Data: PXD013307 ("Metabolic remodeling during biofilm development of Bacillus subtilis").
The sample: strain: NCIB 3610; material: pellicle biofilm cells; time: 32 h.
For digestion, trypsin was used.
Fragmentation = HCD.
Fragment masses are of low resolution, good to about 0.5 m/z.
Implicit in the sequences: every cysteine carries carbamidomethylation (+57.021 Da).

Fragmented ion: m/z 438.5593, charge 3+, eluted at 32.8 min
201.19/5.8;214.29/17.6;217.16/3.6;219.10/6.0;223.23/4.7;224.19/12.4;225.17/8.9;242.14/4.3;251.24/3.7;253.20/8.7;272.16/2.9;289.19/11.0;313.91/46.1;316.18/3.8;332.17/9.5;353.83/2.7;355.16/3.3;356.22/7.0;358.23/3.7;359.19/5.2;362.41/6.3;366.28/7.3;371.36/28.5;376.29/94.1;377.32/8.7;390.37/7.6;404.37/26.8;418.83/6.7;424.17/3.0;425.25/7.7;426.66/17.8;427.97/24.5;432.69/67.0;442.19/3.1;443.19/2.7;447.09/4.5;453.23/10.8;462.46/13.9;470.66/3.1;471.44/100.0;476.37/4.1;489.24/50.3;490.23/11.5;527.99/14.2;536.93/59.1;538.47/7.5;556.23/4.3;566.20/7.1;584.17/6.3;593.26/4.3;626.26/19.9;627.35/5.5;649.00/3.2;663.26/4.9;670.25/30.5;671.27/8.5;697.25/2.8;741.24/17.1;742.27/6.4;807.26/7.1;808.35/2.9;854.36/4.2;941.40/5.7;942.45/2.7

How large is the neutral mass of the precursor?
A neutral mass of 1312.656 Da follows from (m/z − 1.00728) × 3.

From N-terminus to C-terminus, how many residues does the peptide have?
Residue count: 12.

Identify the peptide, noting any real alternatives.
QLMSLDHISGGR
Confidence: near certain

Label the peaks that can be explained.
289.19 → y3
376.29 → y4
489.24 → y5
626.26 → y6
313.91 → y6^2
741.24 → y7
371.36 → y7^2
854.36 → y8
427.97 → y8^2
941.40 → y9
471.44 → y9^2
536.93 → y10^2
593.26 → y11^2
242.14 → b2
462.46 → y9-H2O^2
527.99 → y10-H2O^2
224.19 → b2-H2O
355.16 → b3-H2O
442.19 → b4-H2O
556.23 → b5-NH3
670.25 → b6-H2O
404.37 → b7-H2O^2
214.29 → a2 or y2-H2O
432.69 → p-H2O^3
377.32 → y4 iso1
490.23 → y5 iso1
627.35 → y6 iso1
671.27 → b6-H2O iso1
742.27 → y7 iso1
942.45 → y9 iso1